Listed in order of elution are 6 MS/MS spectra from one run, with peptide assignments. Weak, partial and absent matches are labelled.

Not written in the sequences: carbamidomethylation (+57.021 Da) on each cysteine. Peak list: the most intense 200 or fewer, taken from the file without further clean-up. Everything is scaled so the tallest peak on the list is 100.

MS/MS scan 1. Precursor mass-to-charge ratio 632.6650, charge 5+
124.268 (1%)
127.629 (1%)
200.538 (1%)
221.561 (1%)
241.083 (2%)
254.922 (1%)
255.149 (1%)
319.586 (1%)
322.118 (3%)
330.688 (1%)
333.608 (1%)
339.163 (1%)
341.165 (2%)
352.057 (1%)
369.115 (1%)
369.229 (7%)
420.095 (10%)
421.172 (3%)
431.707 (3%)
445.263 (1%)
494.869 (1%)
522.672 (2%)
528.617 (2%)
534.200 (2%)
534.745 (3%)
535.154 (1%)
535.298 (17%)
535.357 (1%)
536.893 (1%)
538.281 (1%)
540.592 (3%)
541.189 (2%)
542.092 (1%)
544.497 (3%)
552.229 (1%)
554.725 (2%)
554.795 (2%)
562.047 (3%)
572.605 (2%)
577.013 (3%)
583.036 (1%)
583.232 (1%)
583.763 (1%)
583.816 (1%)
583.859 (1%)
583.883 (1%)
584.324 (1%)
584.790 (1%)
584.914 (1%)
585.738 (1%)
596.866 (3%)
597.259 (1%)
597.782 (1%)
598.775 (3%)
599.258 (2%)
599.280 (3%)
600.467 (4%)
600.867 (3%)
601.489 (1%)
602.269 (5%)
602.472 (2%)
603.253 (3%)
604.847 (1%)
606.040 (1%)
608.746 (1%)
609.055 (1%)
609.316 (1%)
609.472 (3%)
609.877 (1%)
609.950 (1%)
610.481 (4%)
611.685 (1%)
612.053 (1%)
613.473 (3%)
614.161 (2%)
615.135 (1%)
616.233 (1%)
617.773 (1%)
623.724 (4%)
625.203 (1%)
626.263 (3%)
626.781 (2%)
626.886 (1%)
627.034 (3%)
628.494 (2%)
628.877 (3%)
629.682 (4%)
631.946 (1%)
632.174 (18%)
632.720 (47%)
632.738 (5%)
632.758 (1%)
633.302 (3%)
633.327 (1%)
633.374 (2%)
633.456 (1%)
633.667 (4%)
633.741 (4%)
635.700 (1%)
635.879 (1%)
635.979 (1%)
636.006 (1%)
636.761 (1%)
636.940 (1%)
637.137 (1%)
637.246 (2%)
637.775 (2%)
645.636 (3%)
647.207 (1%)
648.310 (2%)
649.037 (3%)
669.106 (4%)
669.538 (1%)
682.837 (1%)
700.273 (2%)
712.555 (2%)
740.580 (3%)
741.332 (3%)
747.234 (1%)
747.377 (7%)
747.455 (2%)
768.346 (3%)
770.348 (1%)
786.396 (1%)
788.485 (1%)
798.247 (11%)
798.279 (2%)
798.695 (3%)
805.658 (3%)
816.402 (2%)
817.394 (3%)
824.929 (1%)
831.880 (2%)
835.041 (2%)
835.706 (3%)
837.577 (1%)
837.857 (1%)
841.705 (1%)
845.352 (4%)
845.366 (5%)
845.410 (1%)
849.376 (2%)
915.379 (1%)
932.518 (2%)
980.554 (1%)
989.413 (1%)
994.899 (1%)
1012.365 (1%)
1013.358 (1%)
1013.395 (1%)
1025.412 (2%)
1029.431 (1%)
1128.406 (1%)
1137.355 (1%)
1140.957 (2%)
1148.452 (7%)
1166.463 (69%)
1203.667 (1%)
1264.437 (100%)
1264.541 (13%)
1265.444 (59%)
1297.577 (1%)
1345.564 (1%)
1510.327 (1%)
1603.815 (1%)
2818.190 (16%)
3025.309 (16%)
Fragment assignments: nothing assigned
Possible peptides: none found

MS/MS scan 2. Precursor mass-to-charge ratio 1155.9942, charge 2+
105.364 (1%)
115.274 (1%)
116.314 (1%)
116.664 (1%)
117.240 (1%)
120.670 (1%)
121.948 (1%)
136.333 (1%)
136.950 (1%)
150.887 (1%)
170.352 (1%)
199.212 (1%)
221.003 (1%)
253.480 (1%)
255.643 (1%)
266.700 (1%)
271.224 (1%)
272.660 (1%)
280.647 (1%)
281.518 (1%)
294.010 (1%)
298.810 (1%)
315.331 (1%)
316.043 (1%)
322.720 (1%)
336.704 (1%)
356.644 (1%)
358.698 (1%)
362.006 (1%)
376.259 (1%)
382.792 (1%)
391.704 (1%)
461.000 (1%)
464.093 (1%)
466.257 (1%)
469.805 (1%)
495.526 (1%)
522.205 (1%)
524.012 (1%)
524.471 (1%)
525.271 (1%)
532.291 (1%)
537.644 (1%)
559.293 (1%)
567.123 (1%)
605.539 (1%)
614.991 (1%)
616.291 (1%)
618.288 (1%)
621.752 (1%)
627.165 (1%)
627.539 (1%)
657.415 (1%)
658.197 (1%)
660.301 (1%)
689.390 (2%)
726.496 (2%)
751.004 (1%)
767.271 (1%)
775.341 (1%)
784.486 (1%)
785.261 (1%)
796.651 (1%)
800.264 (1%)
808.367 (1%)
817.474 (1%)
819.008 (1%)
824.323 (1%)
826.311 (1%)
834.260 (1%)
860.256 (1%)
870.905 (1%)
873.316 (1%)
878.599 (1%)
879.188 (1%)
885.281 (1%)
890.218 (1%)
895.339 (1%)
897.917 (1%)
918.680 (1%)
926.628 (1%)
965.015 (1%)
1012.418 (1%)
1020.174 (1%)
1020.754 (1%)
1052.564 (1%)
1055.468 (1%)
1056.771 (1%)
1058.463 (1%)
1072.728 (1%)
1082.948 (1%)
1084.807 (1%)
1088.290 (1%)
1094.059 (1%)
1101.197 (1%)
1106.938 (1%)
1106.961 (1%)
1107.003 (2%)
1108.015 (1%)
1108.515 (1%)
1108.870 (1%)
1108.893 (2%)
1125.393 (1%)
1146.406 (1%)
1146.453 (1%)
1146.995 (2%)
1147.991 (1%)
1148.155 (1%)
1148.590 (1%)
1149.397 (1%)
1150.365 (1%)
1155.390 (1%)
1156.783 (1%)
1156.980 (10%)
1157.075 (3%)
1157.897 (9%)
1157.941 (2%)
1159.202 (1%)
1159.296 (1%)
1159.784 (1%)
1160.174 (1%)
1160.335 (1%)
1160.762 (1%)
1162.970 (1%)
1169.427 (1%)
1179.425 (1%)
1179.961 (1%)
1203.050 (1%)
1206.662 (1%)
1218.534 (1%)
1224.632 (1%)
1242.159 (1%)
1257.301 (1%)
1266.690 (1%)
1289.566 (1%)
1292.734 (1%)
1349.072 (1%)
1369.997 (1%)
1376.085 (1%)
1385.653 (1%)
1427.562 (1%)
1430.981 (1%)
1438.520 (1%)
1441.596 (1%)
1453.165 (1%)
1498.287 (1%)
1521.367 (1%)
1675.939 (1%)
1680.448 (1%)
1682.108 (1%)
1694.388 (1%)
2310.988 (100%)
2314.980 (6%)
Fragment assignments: nothing assigned
Possible peptides: unknown

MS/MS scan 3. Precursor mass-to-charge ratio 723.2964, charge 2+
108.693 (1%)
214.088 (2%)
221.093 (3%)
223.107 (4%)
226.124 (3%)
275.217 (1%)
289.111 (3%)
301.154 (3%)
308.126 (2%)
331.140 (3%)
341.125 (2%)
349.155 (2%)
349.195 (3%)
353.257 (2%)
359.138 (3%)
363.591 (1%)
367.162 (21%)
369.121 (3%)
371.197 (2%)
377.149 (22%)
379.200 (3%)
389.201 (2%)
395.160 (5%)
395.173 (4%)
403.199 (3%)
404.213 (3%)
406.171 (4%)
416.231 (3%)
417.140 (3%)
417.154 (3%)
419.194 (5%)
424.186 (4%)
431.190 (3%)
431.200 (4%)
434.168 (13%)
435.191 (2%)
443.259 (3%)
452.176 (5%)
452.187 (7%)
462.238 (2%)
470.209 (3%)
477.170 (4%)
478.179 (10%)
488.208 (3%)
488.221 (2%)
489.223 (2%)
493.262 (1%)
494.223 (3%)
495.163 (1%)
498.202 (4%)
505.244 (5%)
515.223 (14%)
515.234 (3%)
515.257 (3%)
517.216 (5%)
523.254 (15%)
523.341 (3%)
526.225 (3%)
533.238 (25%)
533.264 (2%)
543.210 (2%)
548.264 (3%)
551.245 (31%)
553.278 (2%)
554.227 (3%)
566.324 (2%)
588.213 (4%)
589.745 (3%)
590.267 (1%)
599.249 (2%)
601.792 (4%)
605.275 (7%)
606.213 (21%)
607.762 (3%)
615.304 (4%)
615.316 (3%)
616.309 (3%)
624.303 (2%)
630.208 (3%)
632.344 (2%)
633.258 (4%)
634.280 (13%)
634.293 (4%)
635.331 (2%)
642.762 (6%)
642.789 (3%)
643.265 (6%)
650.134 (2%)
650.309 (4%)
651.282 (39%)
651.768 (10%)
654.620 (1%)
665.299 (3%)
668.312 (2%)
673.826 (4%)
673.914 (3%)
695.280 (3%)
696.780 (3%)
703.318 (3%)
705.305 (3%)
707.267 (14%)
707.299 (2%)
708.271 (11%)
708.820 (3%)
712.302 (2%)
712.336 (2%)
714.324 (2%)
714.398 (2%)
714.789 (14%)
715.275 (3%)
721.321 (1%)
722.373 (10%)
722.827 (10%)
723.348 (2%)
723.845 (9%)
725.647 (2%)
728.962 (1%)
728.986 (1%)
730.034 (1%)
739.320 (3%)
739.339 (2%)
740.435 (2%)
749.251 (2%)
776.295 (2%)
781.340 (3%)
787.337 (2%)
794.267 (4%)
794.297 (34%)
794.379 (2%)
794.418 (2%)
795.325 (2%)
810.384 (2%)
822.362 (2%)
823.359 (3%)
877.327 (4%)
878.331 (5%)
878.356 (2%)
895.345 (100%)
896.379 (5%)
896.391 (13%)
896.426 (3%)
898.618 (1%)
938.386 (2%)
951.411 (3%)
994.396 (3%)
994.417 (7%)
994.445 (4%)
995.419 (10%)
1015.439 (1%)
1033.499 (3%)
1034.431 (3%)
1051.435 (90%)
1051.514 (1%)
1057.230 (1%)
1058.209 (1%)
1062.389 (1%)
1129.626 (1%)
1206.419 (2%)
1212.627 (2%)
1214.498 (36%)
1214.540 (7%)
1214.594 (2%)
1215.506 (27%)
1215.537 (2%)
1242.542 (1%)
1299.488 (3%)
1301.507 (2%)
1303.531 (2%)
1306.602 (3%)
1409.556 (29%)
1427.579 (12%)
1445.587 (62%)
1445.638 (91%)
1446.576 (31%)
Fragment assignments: y3 477.170; y4 606.213; y5 707.267; y6 794.297; y7 895.345; y8 994.417; y9 1051.435; y9 2+ 526.225; y10 1214.498; y10 2+ 607.762; y11 1301.507; b4 395.160; b5 452.176; b6 551.245; b8 739.320; b12 1299.488; y4-H2O 588.213; y6-H2O 776.295; y7-H2O 877.327; y7-NH3 878.331; y9-H2O 2+ 517.216; y10-NH3 2+ 599.249; y11-NH3 2+ 642.762; b4-H2O 377.149; b5-H2O 434.168; b6-H2O 533.238; b7-H2O 634.280; b8-H2O 721.321; b9-H2O 822.362; b10-H2O 951.411; a4 367.162; a5 424.186; a6 523.254; precursor-NH3 2+ 714.789; precursor 1445.587; internal YG 221.093; internal SYG 308.126; internal VTST 389.201; y11-NH3 2+ M+1 643.265; y5 M+1 708.271; y10 M+1 1215.506
Possible peptides:
1) GSSYGVTSTESY[Phospho]K 99%

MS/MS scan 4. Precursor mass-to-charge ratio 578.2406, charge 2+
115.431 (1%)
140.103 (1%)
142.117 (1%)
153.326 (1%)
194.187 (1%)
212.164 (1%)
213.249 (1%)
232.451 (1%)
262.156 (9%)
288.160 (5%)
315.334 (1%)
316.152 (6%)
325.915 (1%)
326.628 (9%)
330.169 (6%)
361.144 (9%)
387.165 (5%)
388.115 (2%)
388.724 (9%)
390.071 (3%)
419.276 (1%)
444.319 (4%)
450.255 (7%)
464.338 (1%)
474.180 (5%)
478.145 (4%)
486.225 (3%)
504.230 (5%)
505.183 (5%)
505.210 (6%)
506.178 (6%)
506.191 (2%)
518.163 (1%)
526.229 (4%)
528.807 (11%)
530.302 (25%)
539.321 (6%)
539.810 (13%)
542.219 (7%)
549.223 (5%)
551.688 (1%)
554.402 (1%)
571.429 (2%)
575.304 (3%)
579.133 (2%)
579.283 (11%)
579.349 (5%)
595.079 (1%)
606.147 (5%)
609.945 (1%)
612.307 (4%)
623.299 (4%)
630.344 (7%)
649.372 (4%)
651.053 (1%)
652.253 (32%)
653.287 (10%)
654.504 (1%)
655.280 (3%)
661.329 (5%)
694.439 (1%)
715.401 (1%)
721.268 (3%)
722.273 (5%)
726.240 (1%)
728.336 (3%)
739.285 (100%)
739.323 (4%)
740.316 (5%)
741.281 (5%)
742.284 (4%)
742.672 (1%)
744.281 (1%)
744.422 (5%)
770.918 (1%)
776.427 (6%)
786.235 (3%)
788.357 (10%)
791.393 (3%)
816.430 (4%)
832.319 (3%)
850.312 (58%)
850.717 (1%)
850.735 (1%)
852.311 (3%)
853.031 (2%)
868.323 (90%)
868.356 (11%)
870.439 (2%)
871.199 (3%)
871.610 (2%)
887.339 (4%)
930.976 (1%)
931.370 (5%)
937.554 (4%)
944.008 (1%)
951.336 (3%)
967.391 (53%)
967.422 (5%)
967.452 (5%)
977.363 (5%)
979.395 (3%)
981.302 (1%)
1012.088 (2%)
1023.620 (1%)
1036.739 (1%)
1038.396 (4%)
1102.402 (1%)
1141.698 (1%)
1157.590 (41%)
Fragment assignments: y2 262.156; y3 505.183; y4 652.253; y4 2+ 326.628; y5 739.285; y6 868.323; y7 967.391; b3 288.160; b5 504.230; y5-H2O 721.268; y5-H2O 2+ 361.144; y6-H2O 850.312; b5-H2O 486.225; internal VES 316.152; internal TVE 330.169; y3 M+1 506.191
Possible peptides:
1) STVESFY[Phospho]SR 99%

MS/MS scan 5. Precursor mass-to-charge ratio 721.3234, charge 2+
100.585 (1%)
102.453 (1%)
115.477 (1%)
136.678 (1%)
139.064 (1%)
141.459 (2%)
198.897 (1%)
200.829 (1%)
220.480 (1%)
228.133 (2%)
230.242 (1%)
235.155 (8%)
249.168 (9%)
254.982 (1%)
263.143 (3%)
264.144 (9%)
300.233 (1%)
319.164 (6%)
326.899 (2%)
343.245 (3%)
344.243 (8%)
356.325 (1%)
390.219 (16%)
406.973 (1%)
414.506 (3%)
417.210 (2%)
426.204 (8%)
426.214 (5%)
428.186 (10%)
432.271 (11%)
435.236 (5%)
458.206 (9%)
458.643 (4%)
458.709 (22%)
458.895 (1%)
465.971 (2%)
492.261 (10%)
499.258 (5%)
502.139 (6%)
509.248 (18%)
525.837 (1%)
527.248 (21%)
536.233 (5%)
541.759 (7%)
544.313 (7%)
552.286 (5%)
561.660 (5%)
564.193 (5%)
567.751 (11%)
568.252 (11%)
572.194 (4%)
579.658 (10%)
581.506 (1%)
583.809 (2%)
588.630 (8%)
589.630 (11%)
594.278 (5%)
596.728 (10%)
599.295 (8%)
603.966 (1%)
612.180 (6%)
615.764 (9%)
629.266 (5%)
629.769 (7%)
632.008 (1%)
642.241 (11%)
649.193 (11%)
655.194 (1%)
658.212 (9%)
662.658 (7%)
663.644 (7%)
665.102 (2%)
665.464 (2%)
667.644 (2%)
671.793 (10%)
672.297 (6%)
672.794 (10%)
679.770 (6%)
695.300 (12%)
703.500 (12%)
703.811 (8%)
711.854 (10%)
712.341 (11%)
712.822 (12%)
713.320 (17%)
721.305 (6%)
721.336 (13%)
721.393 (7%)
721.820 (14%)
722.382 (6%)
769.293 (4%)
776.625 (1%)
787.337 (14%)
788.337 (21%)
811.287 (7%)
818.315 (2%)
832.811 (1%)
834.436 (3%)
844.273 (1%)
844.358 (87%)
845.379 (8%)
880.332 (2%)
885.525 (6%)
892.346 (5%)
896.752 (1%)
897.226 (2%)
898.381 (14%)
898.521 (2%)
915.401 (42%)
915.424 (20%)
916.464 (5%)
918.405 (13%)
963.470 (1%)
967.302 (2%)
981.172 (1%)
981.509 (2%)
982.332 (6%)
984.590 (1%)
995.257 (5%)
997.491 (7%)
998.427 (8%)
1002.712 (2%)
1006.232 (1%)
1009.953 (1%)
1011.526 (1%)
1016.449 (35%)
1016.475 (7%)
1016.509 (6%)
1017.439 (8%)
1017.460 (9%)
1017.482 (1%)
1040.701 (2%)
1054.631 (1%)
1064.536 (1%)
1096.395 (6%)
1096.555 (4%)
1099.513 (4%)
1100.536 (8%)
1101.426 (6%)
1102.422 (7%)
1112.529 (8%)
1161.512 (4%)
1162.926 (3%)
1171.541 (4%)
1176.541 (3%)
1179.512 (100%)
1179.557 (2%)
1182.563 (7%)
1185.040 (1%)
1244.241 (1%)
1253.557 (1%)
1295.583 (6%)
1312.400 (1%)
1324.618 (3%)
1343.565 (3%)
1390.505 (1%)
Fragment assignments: y5 544.313; y6 787.337; y7 844.358; y8 915.401; y8 2+ 458.206; y9 1016.449; y10 1179.512; y11 2+ 671.793; b2 263.143; b3 426.204; b4 527.248; y8-NH3 898.381; y9-H2O 998.427; y10-H2O 1161.512; b4-H2O 509.248; b7-H2O 880.332; a4 499.258; precursor-NH3 2+ 712.822; internal YYT 428.186; internal GY[Phospho]NS 502.139; y11 2+ M+1 672.297; y11 2+ M+2 672.794; precursor-NH3 2+ M+1 713.320
Possible peptides:
1) VYYTAGY[Phospho]NSPVK 99%

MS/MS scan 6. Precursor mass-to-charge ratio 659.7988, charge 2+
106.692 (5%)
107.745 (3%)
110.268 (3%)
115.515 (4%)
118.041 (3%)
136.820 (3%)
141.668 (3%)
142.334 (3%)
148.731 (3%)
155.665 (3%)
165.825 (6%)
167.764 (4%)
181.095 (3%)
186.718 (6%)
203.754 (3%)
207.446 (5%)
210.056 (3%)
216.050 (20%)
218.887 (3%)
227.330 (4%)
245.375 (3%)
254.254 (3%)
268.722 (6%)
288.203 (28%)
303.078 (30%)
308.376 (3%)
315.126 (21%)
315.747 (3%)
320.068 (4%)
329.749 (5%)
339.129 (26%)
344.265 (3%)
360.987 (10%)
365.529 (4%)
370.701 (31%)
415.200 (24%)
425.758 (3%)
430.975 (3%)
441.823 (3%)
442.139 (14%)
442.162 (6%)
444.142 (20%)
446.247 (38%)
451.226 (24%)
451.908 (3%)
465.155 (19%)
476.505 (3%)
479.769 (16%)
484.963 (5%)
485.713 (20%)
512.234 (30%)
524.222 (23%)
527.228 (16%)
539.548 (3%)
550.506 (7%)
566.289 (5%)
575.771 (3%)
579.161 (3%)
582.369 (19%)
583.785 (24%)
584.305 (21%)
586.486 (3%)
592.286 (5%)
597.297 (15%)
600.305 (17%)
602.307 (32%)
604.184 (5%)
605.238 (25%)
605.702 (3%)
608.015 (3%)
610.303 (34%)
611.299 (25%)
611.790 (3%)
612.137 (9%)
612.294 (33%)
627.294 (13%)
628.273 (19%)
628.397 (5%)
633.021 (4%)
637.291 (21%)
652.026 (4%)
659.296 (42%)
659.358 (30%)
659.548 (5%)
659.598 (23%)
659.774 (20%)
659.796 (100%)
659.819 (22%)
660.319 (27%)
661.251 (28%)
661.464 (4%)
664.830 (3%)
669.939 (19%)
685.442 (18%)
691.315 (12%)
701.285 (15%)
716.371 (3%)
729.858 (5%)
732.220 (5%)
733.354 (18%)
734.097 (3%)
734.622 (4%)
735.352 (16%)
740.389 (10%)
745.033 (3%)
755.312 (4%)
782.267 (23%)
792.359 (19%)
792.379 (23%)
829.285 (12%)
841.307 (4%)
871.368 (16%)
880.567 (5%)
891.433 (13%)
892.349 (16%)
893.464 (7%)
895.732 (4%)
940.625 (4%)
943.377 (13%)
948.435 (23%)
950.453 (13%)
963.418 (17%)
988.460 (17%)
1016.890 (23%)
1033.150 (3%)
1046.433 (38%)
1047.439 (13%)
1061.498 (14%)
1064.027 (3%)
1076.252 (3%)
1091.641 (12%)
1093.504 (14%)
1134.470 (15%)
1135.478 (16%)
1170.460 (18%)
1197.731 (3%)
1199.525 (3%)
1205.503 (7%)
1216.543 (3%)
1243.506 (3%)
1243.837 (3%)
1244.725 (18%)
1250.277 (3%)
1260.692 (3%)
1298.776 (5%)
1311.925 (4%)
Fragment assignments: y2 288.203; y5 691.315; y6 792.359; y7 891.433; y8 1134.470; y9 1205.503; b4 527.228; b5 628.273; precursor 2+ 659.796; y8 M+1 1135.478
Possible peptides:
1) LAY[Phospho]VTCQDLR 90%

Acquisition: Species of origin: Homo sapiens. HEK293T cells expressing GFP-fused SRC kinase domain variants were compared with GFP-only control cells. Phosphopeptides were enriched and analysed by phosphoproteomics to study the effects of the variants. Experimental condition: strain: HEK293T; material: cell lysate; extract: TiO2 phosphopeptide enrichment. Protease: trypsin.